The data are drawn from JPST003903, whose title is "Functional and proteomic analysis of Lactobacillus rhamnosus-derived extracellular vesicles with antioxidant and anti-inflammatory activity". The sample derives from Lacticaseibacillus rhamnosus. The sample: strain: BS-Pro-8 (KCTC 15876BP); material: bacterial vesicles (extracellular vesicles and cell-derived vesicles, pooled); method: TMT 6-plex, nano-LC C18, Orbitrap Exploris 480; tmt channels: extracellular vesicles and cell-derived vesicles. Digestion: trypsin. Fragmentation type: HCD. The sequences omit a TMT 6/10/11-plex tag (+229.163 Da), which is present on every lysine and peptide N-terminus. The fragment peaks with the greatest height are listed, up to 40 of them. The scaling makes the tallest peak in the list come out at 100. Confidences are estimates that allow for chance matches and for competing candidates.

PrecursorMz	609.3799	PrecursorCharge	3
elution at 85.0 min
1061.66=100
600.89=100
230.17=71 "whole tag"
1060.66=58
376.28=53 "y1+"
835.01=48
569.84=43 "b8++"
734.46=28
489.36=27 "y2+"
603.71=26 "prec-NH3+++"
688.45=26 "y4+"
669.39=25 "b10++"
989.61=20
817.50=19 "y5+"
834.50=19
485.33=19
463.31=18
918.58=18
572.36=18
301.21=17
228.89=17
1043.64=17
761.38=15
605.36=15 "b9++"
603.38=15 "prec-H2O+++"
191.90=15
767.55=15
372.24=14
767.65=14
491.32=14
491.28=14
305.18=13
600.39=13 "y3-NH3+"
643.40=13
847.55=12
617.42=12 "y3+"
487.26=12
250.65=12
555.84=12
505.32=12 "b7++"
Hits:
* VRPVSQIEAQIK, probable
Modifications: only the fixed ones
Molecular formula: C76[13C]8H146N20[15N]2O22
Calculated monoisotopic mass: 1825.1191 Da
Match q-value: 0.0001
Residues the ladder does not order: V1-I7